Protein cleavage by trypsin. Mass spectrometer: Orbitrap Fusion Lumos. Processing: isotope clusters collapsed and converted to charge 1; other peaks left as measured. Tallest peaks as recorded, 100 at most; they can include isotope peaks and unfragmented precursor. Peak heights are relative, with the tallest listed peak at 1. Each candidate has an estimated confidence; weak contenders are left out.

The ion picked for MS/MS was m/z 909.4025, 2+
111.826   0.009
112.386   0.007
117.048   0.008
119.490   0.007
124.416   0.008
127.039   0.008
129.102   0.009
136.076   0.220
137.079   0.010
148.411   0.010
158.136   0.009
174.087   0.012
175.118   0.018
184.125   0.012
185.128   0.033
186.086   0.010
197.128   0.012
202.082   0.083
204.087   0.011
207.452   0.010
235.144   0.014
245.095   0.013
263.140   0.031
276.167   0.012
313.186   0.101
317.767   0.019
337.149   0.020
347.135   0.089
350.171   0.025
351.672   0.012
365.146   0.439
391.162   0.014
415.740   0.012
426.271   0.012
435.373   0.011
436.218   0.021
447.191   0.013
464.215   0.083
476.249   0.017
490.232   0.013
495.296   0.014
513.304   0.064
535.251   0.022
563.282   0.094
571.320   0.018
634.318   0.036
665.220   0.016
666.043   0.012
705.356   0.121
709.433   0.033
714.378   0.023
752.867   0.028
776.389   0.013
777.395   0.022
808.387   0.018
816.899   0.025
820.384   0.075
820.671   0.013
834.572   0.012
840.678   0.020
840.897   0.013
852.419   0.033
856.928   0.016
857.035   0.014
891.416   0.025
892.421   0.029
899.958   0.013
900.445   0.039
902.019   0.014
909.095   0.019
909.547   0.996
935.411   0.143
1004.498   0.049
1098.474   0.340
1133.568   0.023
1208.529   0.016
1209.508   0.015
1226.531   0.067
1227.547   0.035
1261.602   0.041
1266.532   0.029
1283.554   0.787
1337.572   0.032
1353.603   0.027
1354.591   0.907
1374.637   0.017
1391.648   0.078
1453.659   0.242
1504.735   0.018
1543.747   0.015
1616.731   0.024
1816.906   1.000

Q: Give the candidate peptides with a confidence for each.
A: NSYVAGQYDDAASYQR(+10.01)
P(correct): 99%
Close rivals: -

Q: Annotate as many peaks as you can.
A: {"136.076": "immonium Y", "137.079": "immonium Y M+1", "174.087": "a2", "185.128": "y1", "186.086": "int GQ", "202.082": "b2", "235.144": "int YV-CO", "263.140": "int YV", "313.186": "y2", "337.149": "a3", "347.135": "b3-H2O", "350.171": "int SYV", "365.146": "b3", "436.218": "a4", "447.191": "b4-NH3", "464.215": "b4", "476.249": "y3", "535.251": "b5", "563.282": "y4", "634.318": "y5", "705.356": "y6", "820.384": "y7", "935.411": "y8", "1098.474": "y9", "1208.529": "y10-H2O", "1209.508": "y10-NH3", "1226.531": "y10", "1266.532": "y11-NH3", "1283.554": "y11", "1337.572": "y12-NH3", "1354.591": "y12", "1453.659": "y13", "1616.731": "y14"}

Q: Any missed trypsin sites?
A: Missed sites: 0.